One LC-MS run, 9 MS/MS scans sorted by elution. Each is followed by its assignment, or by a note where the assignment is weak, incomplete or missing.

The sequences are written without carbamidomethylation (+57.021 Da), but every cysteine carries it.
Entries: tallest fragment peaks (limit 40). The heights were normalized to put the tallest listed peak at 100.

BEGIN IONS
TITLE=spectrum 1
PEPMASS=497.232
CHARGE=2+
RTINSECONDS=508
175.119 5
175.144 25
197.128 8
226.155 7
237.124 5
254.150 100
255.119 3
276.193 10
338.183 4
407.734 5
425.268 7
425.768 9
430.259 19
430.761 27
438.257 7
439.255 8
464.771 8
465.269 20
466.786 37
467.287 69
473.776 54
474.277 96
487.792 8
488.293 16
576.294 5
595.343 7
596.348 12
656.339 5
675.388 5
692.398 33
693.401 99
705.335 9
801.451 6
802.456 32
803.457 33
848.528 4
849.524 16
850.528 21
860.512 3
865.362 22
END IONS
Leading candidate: KCEQWSR (more likely than not)
Neutral mass: 992.449 Da
Peak assignments: y1 (175.12); y4 (576.29); y5 (705.34); y6 (865.36)

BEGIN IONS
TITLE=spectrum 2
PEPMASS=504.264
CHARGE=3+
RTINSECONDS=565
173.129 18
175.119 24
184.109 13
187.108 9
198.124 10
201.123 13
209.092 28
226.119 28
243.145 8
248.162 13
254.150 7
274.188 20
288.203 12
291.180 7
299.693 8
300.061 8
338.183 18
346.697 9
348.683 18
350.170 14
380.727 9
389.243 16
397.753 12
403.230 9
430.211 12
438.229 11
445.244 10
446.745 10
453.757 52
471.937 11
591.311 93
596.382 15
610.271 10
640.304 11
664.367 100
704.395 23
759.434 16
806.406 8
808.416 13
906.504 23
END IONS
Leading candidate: IRKS[Phospho]NQLSTEVR (highly likely)
Bonds covered: 5 of 11; Neutral mass: 1509.770 Da; Order not fixed by the main ion series: I1-Q6, S8-T9
Peak assignments: y1 (175.12); y2 (274.19); b5-H3PO4 2+ (291.18); y3 (403.23); y5 (591.31); y6 (704.40)

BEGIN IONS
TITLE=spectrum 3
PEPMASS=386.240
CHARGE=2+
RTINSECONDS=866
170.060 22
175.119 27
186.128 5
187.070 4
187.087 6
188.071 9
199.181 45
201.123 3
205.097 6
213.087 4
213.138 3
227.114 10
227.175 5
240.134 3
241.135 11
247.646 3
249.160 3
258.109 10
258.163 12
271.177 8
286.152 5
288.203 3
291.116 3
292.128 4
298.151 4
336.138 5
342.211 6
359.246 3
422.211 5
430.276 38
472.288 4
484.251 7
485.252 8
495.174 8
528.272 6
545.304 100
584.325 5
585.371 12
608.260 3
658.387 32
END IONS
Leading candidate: IIDAALR (highly likely)
Bonds covered: 5 of 6; Protein: Cytochrome c oxidase subunit 5A, mitochondrial (COX5A, M3Z0U2); Location: 90-96; Neutral mass: 770.465 Da; Order not fixed by the main ion series: none
Peak assignments: y1 (175.12); internal DA (187.07); a2 (199.18); b2 (227.18); internal DAA (258.11); y2-NH3 (271.18); y2 (288.20); y3-NH3 (342.21); y4 (430.28); y5-NH3 (528.27); y5 (545.30); y6 (658.39)

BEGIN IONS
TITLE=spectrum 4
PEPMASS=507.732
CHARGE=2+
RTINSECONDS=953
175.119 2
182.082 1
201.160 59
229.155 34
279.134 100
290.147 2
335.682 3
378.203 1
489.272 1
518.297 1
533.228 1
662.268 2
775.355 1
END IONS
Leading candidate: unassigned
Neutral mass: 1013.449 Da

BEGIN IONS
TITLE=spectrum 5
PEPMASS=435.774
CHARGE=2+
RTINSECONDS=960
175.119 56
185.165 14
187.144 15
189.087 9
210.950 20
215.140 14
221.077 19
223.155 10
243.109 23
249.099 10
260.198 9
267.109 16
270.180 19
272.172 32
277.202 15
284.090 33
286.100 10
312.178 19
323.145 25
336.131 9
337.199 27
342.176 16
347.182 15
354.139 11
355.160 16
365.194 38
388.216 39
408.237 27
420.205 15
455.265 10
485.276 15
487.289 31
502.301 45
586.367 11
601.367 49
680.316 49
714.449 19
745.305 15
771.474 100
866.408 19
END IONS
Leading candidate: VGLVNQIK (highly likely)
Bonds covered: 5 of 7; Neutral mass: 869.533 Da; Order not fixed by the main ion series: N5-Q6, I7-K8
Peak assignments: y2 (260.20); b3 (270.18); internal VNQ (342.18); internal LVNQ (455.27); y4-NH3 (485.28); y4 (502.30); y5 (601.37); y6 (714.45); y7 (771.47)

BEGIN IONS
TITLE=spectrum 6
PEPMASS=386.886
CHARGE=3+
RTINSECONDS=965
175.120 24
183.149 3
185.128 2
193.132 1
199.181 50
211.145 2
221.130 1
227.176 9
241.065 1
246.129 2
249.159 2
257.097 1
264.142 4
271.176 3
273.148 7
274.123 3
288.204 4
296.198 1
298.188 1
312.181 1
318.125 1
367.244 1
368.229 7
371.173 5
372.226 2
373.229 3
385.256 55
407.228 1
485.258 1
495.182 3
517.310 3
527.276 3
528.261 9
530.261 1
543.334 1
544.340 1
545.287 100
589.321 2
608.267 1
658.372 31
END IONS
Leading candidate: no confident match
Neutral mass: 1157.636 Da

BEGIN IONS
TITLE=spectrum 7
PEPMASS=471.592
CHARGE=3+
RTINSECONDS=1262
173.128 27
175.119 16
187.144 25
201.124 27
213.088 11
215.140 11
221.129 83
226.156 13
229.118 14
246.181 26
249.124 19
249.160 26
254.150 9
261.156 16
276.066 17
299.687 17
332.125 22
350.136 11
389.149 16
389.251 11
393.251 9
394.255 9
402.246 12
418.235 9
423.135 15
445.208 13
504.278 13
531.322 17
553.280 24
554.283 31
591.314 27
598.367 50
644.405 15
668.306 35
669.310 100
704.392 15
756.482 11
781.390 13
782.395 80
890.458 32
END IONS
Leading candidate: unassigned
Neutral mass: 1411.754 Da

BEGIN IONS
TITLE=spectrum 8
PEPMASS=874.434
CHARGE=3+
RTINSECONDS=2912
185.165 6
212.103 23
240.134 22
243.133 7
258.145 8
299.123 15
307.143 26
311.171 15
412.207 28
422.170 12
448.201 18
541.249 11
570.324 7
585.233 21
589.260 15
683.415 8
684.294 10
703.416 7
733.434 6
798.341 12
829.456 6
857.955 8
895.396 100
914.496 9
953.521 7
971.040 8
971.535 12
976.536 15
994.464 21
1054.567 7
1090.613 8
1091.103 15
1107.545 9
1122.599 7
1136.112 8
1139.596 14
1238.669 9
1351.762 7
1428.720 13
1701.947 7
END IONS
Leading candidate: FNPMAIYENLPGGYTGYGLFQIR (about even)
Neutral mass: 2620.280 Da
Peak assignments: y6 (733.43); y8 (953.52); y9 (1054.57); y13 (1428.72)

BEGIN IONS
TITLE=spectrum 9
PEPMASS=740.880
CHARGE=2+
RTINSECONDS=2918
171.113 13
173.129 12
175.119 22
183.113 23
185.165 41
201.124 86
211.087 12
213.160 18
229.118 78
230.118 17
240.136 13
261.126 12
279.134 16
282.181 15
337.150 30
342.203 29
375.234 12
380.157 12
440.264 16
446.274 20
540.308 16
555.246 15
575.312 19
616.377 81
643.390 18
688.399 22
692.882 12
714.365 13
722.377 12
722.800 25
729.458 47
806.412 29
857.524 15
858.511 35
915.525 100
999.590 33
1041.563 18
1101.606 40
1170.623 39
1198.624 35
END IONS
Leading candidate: VLS[Phospho]WGELGLALSR (almost certain)
Bonds covered: 9 of 12; Protein: IQ domain-containing protein N (IQCN, A0A8U0S9D6); Location: 1113-1125; Neutral mass: 1479.745 Da; Order not fixed by the main ion series: V1-L2, G8-L9, L11-S12
Peak assignments: internal LG (171.11); internal LS-CO (173.13); y1 (175.12); internal LS-H2O (183.11); a2 (185.17); internal LS (201.12); b2 (213.16); b3-H3PO4 (282.18); y3 (375.23); b3 (380.16); y4 (446.27); y6 (616.38); y7 (729.46); y8 (858.51); y9 (915.53); y10 (1101.61); y11-H3PO4 (1170.62)

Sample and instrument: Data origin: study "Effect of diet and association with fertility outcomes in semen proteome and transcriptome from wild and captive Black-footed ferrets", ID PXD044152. Sampled organism(s): Mustela nigripes. Semen from wild and captive black-footed ferrets kept on different diets (wild prairie dog diet, control horsemeat diet, vitamin E supplemented diet, carcass diet) was profiled by proteomics and transcriptomics to explore links between diet, captivity and fertility. For proteomics, semen from animals of the same diet group was pooled because protein amounts were small. Conditions of this sample: material: semen (pooled by diet group); method: C18 nanoLC 60 min, Orbitrap Exploris 480, data-dependent acquisition. Proteolysis: trypsin.